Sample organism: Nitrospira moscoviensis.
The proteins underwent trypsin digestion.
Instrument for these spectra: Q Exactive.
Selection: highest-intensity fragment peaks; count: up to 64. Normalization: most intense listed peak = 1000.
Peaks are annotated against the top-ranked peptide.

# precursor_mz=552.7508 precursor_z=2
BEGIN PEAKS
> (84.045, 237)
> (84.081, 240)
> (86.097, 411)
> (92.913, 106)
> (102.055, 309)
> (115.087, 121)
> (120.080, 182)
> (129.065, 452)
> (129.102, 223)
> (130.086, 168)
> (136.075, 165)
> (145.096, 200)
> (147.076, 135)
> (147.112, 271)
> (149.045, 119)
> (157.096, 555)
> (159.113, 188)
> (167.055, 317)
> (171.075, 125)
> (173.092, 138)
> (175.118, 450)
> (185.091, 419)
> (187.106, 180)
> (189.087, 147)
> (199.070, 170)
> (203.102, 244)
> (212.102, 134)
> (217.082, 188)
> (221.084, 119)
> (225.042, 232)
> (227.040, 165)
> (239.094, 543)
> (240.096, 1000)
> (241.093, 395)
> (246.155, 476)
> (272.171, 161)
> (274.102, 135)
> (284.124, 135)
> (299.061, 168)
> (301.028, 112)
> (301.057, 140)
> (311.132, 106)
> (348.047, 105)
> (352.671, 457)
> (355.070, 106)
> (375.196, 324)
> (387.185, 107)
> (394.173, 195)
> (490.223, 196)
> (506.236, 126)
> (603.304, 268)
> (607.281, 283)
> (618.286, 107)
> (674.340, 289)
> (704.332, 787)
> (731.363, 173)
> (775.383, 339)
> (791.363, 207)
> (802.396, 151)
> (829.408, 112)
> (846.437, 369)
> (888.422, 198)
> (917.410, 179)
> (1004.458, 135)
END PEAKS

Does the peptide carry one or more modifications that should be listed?
Nope.

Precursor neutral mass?
The value is 1103.487 Da, the product of (m/z − 1.00728) and 2.

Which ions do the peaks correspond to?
{"imm(E-H2O)": 84.045, "a1": 102.055, "y1": 175.118, "a2": 189.087, "b2-H2O": 199.070, "b2": 217.082, "y6^2": 352.671, "y3": 375.196, "y7-H2O^2": 387.185, "y4": 506.236, "y5": 607.281, "y6": 704.332, "y7": 791.363, "y8": 888.422}

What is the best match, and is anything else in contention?
ESPSPTMAER
Probability correct: 99%
Not ruled out: n/a

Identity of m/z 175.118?
m/z 175.118: y1, the last residue (R), charge 1+.

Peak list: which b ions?
b2.

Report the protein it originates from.
Putative PP-loop ATPase, YdaO type (NITMOv2_3760, A0A0K2GGT5), residues 268 to 277.

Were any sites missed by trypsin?
No site was missed.